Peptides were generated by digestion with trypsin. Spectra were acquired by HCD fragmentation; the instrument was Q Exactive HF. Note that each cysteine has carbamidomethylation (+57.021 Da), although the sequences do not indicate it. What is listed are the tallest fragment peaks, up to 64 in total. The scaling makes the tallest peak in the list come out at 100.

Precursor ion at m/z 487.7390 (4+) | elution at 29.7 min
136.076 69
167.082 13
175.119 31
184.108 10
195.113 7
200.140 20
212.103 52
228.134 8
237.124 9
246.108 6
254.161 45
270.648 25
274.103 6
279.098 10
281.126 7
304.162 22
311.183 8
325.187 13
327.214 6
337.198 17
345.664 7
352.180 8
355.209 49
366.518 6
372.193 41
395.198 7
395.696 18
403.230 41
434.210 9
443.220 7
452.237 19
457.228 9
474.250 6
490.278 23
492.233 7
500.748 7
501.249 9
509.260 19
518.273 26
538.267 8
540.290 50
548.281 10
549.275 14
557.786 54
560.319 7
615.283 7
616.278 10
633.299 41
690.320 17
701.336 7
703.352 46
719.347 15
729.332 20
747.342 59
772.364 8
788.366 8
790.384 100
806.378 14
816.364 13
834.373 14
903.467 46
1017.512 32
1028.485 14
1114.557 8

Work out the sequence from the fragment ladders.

With m/z 487.7390 and charge 4+, the precursor has a neutral mass of 1946.927 Da.

The y ladder begins at 19.018 (water plus a proton) and is read from the C-terminus:
y1 175.119: +156.101 = R
y2 304.162: +129.043 = E
y3 403.230: +99.068 = V
y4 540.290: +137.060 = H
y5 703.352: +163.062 = Y
y6 790.384: +87.032 = S
y7 903.467: +113.083 = L/I
y8 1017.512: +114.045 = N
y9 1114.557: +97.045 = P
Final y -> MH+: 833.38 = a stretch of undetermined residues

b ions in order from the N-terminus, measured from a proton (1.007):
b2 254.161: +253.154 = perhaps P + R (order unknown)
b3 355.209: +101.048 = T
b4 518.273: +163.064 = Y
b5 633.299: +115.026 = D
b6 690.320: +57.021 = G
b7 747.342: +57.022 = G
b8 834.373: +87.031 = S

Result: [gap 253.154]TYDGGSPNLSYHVER, incomplete where a mass is shown. Leu and Ile weigh the same, so both are written L.

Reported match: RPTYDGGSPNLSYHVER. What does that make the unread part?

RP weighs 253.154, for the gap of 253.154.
Peptide mass: 1946.923 Da (calculated).

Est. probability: 0.99
Fragment matches: y6 at 790.384 | imm(Y) at 136.076 | b7 at 747.342 | y9^2 at 557.786 | int(PN) at 212.103 | y4 at 540.290 | b3 at 355.209 | y5 at 703.352 | y7 at 903.467 | b2 at 254.161 | y9^3 at 372.193 | b5 at 633.299 | y3 at 403.230 | y8 at 1017.512 | y1 at 175.119 | b4 at 518.273 | y4^2 at 270.648 | a4 at 490.278 | y2 at 304.162 | b7-H2O at 729.332 | int(NL-CO) at 200.140 | y7^2 at 452.237 | y8^2 at 509.260 | y6^2 at 395.696 | b3-H2O at 337.198 | b6 at 690.320 | a7 at 719.347 | a8 at 806.378 | b8 at 834.373 | y9-NH3^2 at 549.275 | b8-H2O at 816.364 | int(PNL) at 325.187 | int(PN-CO) at 184.108 | b5-NH3 at 616.278 | int(YD) at 279.098 | b4-NH3 at 501.249 | int(NL) at 228.134 | y9 at 1114.557 | y14-H2O^2 at 788.366 | y5^2 at 352.180 | y8-NH3^2 at 500.748 | b5-H2O at 615.283 | b6^2 at 345.664 | a3 at 327.214